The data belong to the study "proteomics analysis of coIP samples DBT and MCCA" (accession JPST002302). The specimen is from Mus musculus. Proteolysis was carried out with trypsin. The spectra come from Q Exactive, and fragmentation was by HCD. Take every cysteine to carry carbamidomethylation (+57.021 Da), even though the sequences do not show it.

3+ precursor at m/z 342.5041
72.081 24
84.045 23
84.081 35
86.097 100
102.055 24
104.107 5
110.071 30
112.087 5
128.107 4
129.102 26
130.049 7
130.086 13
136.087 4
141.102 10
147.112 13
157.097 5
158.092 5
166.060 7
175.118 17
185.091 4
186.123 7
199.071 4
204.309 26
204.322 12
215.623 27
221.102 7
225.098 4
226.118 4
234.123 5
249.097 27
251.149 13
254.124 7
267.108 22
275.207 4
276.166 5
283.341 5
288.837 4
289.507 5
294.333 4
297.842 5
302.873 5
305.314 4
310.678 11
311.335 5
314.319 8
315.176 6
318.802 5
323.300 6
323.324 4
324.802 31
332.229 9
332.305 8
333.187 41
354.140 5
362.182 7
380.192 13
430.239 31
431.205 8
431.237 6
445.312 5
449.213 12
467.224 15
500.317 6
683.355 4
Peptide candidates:
1) EHLSEPGTR - secure
Modified residues: none | Formula: C42H68N14O16 | Theoretical neutral mass: 1024.4938 Da | Precursor mass error: -3.2 ppm | From protein: Phospholipase A-2-activating protein (Plaa, P27612) | Residues: 341-349 | Taxon: Mus musculus
Ions assigned: E-H2O immonium = 84.05 | L/I immonium = 86.10 | a1 = 102.06 | H immonium = 110.07 | R-NH3 immonium = 112.09 | y1-NH3 = 158.09 | y1 = 175.12 | y4++ = 215.62 | b2-H2O = 249.10 | int. HL = 251.15 | b2 = 267.11 | y2 = 276.17 | y3-H2O = 315.18 | y3 = 333.19 | b3-H2O = 362.18 | b3 = 380.19 | y4 = 430.24 | b4-H2O = 449.21 | b4 = 467.22